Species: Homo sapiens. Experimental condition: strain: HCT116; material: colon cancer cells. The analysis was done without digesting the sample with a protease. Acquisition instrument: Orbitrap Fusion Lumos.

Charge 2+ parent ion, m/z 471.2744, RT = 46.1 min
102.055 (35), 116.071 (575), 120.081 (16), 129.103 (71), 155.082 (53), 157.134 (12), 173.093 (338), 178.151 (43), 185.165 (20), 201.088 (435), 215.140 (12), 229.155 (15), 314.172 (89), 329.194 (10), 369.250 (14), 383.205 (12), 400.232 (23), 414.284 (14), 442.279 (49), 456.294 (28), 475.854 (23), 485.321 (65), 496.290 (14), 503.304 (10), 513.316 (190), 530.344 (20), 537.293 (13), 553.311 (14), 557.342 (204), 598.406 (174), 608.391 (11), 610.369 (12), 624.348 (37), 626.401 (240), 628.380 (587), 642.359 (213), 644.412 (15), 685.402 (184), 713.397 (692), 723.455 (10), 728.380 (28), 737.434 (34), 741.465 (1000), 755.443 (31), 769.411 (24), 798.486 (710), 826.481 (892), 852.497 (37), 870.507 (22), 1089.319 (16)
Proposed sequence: AELATRALP, 0.65; alternatively AELATRAIP, 0.35
I/L variants: identical fragment masses.
Precursor neutral mass: 940.534 Da
Explained peaks (best match):
mz,ion
102.055,immonium E
116.071,y1
173.093,a2
201.088,b2
229.155,y2
314.172,b3
329.194,ATR internal
400.232,ATRA internal
442.279,LATR internal
456.294,y4
557.342,y5
610.369,y6-H2O
624.348,b6-H2O
628.380,y6
642.359,b6
685.402,a7
713.397,b7
723.455,y7-H2O
741.465,y7
798.486,a8
826.481,b8
852.497,y8-H2O
870.507,y8